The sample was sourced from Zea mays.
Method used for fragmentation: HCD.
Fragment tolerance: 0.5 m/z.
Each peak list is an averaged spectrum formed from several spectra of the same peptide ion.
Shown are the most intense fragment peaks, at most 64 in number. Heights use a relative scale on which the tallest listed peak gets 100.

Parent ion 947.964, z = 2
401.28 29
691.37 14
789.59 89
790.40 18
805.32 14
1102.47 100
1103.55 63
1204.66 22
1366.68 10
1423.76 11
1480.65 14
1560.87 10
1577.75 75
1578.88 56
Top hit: M(+15.99)GLPGGYTPSLDSSDLLR, probability 0.90
Theoretical neutral mass: 1893.9142 Da
Fragment annotation:
401.28 29 y3
691.37 14 none
789.59 89 y15²⁺
790.40 18 none
805.32 14 y7
1102.47 100 y10
1103.55 63 y10 isotope
1204.66 22 none
1366.68 10 y12
1423.76 11 y13
1480.65 14 y14
1560.87 10 y15-NH3
1577.75 75 y15
1578.88 56 y15 isotope